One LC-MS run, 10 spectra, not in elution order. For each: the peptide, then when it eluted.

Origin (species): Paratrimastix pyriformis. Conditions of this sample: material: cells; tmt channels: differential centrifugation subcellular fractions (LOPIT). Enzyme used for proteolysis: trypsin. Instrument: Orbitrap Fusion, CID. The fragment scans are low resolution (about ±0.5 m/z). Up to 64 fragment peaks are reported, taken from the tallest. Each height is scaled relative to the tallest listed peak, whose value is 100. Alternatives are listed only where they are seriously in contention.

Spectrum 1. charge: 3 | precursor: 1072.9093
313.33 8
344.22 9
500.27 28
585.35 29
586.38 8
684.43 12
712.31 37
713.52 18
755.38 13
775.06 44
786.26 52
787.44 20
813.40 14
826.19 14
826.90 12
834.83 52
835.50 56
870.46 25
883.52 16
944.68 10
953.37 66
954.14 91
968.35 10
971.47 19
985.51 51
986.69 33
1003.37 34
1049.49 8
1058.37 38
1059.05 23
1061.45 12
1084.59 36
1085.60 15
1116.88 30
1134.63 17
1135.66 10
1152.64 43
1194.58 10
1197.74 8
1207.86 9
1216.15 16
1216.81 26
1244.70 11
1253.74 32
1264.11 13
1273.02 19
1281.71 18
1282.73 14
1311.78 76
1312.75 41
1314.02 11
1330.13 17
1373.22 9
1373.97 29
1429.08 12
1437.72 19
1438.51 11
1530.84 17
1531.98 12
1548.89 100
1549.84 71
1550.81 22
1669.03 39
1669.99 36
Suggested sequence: (+42.01)-TTVQSNLQAVQVK(+229.16)PGLFYTGTPDPDLR [confident]
Peaks accounted for:
344.22  b3
500.27  y4
712.31  y6
775.06  y14++
786.26  b7
787.44  b7 M+1
813.40  y7
826.19  b13-H2O++
834.83  b13++
870.46  y8
883.52  b14++
944.68  y15-H2O++
953.37  y15++
968.35  b9-NH3 or b16++
971.47  y9
985.51  b9
986.69  b9 M+1
1003.37  y16++
1084.59  b10
1085.60  b10 M+1
1116.88  y18++
1134.63  y10
1135.66  y10 M+1
1194.58  b11-H2O
1216.15  y20++
1273.02  y21++
1281.71  y11
1282.73  y11 M+1
1311.78  b12
1312.75  b12 M+1
1330.13  y22++
1373.22  y23++
1437.72  y24++
1548.89  y14
1549.84  y14 M+1
1669.03  b13
1669.99  b13 M+1
Eluted at 136.9 min

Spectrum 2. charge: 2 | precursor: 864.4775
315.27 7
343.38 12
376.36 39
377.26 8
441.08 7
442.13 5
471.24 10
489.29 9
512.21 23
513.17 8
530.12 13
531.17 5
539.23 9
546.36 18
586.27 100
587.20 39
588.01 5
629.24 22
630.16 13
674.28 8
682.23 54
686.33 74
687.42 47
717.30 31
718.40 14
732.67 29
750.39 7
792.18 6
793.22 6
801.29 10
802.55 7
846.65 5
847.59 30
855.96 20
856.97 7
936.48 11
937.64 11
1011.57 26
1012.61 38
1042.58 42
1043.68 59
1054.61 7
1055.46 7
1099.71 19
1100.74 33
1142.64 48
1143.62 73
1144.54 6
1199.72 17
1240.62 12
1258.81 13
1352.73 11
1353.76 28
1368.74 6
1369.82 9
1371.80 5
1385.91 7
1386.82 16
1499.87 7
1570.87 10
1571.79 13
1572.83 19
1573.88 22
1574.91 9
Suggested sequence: (+229.16)-IQDMPLDFYK(+229.16) [confident]
Peaks accounted for:
315.27  a1
343.38  b1
376.36  y1
377.26  y1 M+1
471.24  b2
539.23  y2
586.27  b3
587.20  b3 M+1
629.24  y8++
686.33  y3
717.30  b4
718.40  b4 M+1
801.29  y4
1011.57  y6
1042.58  b7
1142.64  y7
1240.62  y8-NH3
1352.73  b9
1368.74  y9-NH3
1385.91  y9
Eluted at 127.1 min

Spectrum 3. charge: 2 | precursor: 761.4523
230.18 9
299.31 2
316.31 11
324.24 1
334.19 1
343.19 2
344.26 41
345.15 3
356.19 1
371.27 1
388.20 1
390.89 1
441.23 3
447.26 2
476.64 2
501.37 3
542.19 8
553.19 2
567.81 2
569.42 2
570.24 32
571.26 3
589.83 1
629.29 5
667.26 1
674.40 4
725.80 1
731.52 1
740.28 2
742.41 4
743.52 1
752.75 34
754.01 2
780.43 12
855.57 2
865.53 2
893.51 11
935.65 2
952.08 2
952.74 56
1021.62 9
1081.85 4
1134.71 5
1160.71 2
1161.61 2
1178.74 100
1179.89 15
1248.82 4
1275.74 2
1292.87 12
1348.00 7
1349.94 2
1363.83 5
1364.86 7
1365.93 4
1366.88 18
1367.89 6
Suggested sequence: (+229.16)-NPEPLLQLNVR [confident]
Peaks accounted for:
316.31  a1
344.26  b1
441.23  b2
501.37  y4
542.19  a3
570.24  b3
571.26  b3 M+1
629.29  y5
742.41  y6
743.52  y6 M+1
752.75  p-H2O++
780.43  b5
893.51  b6
952.74  y8
1021.62  b7
1081.85  y9
1134.71  b8
1178.74  y10
1179.89  y10 M+1
1248.82  b9
1348.00  b10
Eluted at 102.4 min

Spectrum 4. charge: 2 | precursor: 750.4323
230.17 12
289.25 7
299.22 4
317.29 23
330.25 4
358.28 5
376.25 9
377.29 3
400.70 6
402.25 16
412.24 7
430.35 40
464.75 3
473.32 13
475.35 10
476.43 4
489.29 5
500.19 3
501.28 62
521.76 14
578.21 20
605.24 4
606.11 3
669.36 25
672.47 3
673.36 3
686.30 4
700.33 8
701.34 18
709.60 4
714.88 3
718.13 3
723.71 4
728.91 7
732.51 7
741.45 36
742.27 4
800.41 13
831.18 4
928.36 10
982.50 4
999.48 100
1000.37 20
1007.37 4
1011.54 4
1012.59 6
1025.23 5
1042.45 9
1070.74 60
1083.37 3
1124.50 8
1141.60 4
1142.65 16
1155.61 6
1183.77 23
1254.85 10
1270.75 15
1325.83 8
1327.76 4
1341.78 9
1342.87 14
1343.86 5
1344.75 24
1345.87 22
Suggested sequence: (+229.16)-SIAPAMQNLVAR [confident]
Peaks accounted for:
289.25  a1
317.29  b1
402.25  a2
412.24  b2-H2O
430.35  b2
473.32  a3
500.19  y9++
501.28  b3
669.36  b5
700.33  y6
741.45  p-H2O++
800.41  b6
928.36  b7
982.50  y9-NH3
999.48  y9
1000.37  y9 M+1
1042.45  b8
1070.74  y10
1155.61  b9
1183.77  y11
1254.85  b10
1325.83  b11
Eluted at 95.8 min

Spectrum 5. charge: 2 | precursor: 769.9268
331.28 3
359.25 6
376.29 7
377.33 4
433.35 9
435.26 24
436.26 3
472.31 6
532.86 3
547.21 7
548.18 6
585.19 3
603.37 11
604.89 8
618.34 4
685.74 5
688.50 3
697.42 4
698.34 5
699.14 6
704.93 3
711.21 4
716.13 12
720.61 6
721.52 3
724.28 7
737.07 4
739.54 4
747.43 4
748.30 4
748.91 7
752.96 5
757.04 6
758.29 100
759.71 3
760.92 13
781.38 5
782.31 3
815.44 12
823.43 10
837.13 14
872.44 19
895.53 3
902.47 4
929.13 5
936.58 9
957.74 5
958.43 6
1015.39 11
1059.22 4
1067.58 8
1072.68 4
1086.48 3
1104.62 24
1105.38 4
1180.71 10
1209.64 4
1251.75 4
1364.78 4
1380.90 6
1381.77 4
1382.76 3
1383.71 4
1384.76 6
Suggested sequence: (+229.16)-ELMIVSSDFLR [confident]
Peaks accounted for:
331.28  a1
359.25  b1
435.26  y3
436.26  y3 M+1
472.31  b2
603.37  b3
688.50  a4
698.34  b4-H2O
760.92  p-H2O++
815.44  b5
823.43  y7
902.47  b6
936.58  y8
1067.58  y9
1104.62  b8
1180.71  y10
1251.75  b9
1364.78  b10
Eluted at 132.5 min

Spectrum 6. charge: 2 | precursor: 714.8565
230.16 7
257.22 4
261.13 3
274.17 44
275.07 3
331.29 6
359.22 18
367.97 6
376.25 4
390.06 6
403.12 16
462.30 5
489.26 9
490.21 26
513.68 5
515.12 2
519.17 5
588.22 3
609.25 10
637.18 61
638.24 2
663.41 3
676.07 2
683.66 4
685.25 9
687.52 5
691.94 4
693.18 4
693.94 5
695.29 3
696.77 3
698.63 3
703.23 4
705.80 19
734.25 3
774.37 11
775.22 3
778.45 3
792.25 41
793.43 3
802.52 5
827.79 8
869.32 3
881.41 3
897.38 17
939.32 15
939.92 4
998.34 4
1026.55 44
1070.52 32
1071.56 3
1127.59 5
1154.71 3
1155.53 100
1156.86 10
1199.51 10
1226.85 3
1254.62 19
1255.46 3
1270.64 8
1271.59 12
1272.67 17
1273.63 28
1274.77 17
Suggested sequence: (+229.16)-EMFPYEEVR [confident]
Peaks accounted for:
257.22  y2-NH3
274.17  y2
331.29  a1
359.22  b1
403.12  y3
462.30  a2
490.21  b2
515.12  y4-NH3
609.25  a3
637.18  b3
638.24  b3 M+1
695.29  y5
705.80  p-H2O++
734.25  b4
774.37  y6-H2O
775.22  y6-H2O M+1
792.25  y6
793.43  y6 M+1
897.38  b5
939.32  y7
1026.55  b6
1070.52  y8
1071.56  y8 M+1
1127.59  a7
1155.53  b7
1254.62  b8
1255.46  b8 M+1
Eluted at 92.7 min

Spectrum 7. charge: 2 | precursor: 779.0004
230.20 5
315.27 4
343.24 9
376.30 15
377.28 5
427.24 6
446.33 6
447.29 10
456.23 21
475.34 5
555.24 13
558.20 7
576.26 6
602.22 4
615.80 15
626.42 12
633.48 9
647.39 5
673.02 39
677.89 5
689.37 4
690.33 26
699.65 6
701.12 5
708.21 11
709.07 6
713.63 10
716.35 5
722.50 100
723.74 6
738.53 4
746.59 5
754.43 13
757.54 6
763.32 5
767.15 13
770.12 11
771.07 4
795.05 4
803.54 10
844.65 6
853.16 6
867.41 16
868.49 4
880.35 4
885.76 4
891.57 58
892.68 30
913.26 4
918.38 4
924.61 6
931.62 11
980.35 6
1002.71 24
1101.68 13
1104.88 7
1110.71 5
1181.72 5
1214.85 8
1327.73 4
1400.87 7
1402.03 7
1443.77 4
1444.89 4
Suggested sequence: (+229.16)-LLVAQLGWAK(+229.16) [confident]
Peaks accounted for:
315.27  a1
343.24  b1
376.30  y1
377.28  y1 M+1
447.29  y2
456.23  b2
555.24  b3
626.42  b4
633.48  y3
690.33  y4
754.43  b5
770.12  p-H2O++
803.54  y5
867.41  b6
868.49  b6 M+1
924.61  b7
931.62  y6
1002.71  y7
1101.68  y8
1110.71  b8
1181.72  b9
1214.85  y9
Eluted at 131.5 min

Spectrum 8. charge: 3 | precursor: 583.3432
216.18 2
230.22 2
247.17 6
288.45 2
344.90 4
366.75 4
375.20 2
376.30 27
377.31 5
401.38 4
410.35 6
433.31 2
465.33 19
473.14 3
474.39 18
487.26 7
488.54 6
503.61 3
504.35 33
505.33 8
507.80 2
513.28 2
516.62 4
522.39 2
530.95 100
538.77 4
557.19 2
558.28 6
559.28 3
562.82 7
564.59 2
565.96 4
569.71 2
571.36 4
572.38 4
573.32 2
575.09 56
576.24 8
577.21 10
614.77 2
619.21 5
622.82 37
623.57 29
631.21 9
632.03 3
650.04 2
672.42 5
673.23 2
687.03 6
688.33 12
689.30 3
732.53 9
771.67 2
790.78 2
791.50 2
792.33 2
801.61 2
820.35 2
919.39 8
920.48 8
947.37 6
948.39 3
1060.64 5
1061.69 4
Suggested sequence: (+229.16)-C(+57.02)TQISQLIAQK(+229.16) [confident]
Peaks accounted for:
344.90  y4++
376.30  y1
377.31  y1 M+1
410.35  b5++
465.33  y6++ or b6-H2O++
474.39  b6++
504.35  y2
505.33  y2 M+1
530.95  b7++
575.09  y3
576.24  y3 M+1
619.21  b3
622.82  b9++
687.03  b10++
688.33  y4
689.30  y4 M+1
732.53  b4
947.37  b6
948.39  b6 M+1
1060.64  b7
1061.69  b7 M+1
Eluted at 100.0 min

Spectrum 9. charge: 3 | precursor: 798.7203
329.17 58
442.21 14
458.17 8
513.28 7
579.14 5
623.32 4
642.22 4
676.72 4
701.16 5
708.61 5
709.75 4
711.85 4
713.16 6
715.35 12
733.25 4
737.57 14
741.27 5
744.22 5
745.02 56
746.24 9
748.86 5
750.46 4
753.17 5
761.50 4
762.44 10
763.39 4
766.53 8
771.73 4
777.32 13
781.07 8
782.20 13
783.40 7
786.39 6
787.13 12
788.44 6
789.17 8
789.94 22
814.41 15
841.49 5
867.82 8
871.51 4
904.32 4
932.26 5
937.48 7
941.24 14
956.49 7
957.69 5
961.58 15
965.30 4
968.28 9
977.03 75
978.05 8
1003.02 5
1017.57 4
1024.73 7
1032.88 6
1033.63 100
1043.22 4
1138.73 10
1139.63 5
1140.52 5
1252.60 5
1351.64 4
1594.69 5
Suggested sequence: (+229.16)-AGDEIVFNEM(+15.99)GDASAEALPGR [confident]
Peaks accounted for:
329.17  y3
442.21  y4
513.28  y5
642.22  y6
715.35  b5
762.44  b12++
786.39  a6
789.17  b13-H2O++
814.41  b6
841.49  b14++
867.82  b15-H2O++
871.51  y9
941.24  b16++
961.58  y18++ or b7
977.03  b17++
1033.63  b18++
1351.64  b10
1594.69  b13
Eluted at 103.2 min

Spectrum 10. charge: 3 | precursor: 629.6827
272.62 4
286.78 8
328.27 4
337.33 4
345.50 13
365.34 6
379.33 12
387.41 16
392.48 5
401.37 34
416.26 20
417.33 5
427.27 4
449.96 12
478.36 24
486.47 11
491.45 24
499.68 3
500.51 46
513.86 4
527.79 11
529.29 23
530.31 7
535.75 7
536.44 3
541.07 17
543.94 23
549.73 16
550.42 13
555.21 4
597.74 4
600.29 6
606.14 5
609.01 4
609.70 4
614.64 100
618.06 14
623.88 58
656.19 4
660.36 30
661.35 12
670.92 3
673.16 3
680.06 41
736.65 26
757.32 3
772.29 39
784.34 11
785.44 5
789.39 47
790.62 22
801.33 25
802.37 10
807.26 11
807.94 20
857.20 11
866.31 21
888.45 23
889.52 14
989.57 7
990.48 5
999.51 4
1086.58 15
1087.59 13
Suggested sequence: (+229.16)-RGETQPTVEMIAAVR [confident]
Peaks accounted for:
286.78  b3++
337.33  b4++
401.37  b5++
416.26  y4
417.33  y4 M+1
449.96  b6++
486.47  y9-H2O++
491.45  b7-H2O++
500.51  b7++
529.29  y5
530.31  y5 M+1
543.94  y10++
549.73  b8++
555.21  b3-NH3
614.64  b9++
623.88  p-H2O+++
660.36  y6
661.35  y6 M+1
670.92  b10-H2O++
680.06  b10++
736.65  b11++
772.29  b12++
784.34  b5-NH3
785.44  b5-NH3 M+1
789.39  y7
801.33  b5
802.37  b5 M+1
807.26  b13++
857.20  b14++
888.45  y8
889.52  y8 M+1
989.57  y9
990.48  y9 M+1
999.51  b7
1086.58  y10
Eluted at 75.9 min